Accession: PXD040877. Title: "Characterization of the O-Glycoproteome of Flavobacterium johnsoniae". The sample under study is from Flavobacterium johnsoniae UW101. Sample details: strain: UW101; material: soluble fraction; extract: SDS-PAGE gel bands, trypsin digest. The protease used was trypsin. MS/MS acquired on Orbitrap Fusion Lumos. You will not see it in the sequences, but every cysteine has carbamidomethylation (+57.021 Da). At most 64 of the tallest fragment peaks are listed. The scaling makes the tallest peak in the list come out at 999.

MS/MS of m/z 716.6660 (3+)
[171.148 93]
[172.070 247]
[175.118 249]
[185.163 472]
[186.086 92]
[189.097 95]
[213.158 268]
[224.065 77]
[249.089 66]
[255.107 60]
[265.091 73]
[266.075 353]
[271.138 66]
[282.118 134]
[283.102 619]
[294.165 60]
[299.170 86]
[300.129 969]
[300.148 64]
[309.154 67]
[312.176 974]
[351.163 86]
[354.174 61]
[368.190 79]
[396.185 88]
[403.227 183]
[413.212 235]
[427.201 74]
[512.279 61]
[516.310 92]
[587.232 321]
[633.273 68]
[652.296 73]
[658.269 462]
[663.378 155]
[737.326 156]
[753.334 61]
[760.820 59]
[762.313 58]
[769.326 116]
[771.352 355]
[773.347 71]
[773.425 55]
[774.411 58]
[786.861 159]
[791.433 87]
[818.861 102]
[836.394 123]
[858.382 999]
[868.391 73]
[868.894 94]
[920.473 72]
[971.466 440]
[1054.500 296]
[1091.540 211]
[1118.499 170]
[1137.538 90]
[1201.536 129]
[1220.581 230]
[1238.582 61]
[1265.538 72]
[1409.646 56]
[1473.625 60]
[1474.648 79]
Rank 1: NGQIVVGNTM(ox)M(ox)LSLACDHR
Chance of being right: 99%
Modifications: oxidation on M10 and oxidation on M11 | Intensity explained: 76% | Measured neutral mass: 2146.976 Da | Residues whose order the peaks leave open: N1-G2, G7-T9
Ion assignments: 172.070 = b2, 175.118 = y1, 185.163 = int(IV-CO), 186.086 = int(GQ), 213.158 = int(IV), 249.089 = int(TM(ox)), 271.138 = int(VGN), 282.118 = b3-H2O, 283.102 = b3-NH3, 294.165 = y2-H2O, 299.170 = int(GQI), 300.129 = b3, 312.176 = y2, 396.185 = b4-NH3, 413.212 = b4, 427.201 = y3, 512.279 = b5, 587.232 = y4, 633.273 = y10^2, 658.269 = y5, 737.326 = y13-CH4SO^2, 753.334 = y6-H2O, 760.820 = y13-NH3^2, 769.326 = y13^2, 771.352 = y6, 786.861 = y14-CH4SO^2, 818.861 = y14^2, 836.394 = y15-CH4SO^2, 858.382 = y7, 868.391 = y15^2, 868.894 = y15^2 M+1, 971.466 = y8, 1054.500 = y9-CH4SO, 1118.499 = y9, 1201.536 = y10-CH4SO, 1265.538 = y10